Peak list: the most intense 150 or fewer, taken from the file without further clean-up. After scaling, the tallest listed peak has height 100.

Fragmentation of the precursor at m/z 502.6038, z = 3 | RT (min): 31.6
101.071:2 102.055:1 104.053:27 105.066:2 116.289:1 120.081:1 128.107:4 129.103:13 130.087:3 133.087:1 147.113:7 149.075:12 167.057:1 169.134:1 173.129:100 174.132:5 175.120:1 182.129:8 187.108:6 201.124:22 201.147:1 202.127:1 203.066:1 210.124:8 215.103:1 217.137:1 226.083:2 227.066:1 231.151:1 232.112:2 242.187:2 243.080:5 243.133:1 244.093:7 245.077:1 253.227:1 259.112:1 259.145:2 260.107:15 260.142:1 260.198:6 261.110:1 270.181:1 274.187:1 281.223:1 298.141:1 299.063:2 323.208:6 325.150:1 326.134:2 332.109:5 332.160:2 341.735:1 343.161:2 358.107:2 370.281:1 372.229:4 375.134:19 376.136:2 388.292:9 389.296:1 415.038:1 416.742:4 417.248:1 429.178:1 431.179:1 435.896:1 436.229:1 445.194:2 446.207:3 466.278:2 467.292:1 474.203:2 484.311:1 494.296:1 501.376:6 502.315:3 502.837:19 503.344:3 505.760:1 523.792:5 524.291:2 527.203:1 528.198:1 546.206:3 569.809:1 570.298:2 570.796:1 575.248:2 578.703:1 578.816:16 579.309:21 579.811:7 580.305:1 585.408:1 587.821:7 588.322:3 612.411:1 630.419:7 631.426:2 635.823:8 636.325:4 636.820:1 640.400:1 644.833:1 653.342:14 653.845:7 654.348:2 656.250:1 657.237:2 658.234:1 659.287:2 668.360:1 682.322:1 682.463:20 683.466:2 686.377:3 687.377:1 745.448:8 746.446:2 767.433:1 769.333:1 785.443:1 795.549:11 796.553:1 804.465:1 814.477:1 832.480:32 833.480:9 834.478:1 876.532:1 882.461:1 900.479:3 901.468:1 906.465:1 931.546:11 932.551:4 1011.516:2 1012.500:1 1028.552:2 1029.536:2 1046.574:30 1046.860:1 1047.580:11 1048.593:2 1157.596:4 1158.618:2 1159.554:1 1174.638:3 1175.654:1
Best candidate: SIMQDVSDEIKLK (prob. 0.99)
Modified residues: none | Mass error: +5.9 ppm | Bonds covered: 10 of 12 | Residues whose order the peaks leave open: S1-I2, E9-I10
Interpreted peaks: immonium Q 101.071, immonium E 102.055, immonium M 104.053, y1-H2O 129.103, y1-NH3 130.087, y1 147.113, a2 173.129, a2 isotope 174.132, int VS 187.108, b2 201.124, b2 isotope 202.127, int SD 203.066, int DV 215.103, int DE-H2O 227.066, int MQ-CO 232.112, y2-H2O 242.187, int EI 243.133, int QD 244.093, int DE 245.077, int MQ 260.107, y2 260.198, int MQ isotope 261.110, int SDE 332.109, int QDV 343.161, y3-H2O 370.281, int MQD 375.134, int MQD isotope 376.136, y3 388.292, y3 isotope 389.296, y7++ 416.742, y7++ isotope 417.248, int VSDE 431.179, y11+++ 435.896, y11+++ isotope 436.229, int SDEI 445.194, y8++ 466.278, int MQDV 474.203, int EIKL 484.311, y9++ 523.792, y9++ isotope 524.291, b5 575.248, y10-H2O++ 578.816, y10-NH3++ 579.309, y10-NH3++ isotope 579.811, y10++ 587.821, y10++ isotope 588.322, y5-H2O 612.411, y5 630.419, y5 isotope 631.426, y11-NH3++ 644.833, y11++ 653.342, y11++ isotope 653.845, y11++ 2nd isotope 654.348, y6 745.448, y6 isotope 746.446, y7 832.480, y7 isotope 833.480, y7 2nd isotope 834.478, y8 931.546, y8 isotope 932.551, y9 1046.574, y9 isotope 1047.580, y10 1174.638

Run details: Organisms in this study: Nitratidesulfovibrio vulgaris str. Hildenborough and Methanococcus maripaludis S2. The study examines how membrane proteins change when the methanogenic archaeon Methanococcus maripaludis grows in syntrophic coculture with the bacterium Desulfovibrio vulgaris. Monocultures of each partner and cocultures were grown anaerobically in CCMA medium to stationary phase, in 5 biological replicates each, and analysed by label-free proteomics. Experimental condition: treatment: monoculture; material: whole cells; medium: CCMA medium, anaerobic, 37 °C; time: stationary phase. enzyme=trypsin. Spectra were recorded on Orbitrap Exploris 480 using HCD fragmentation.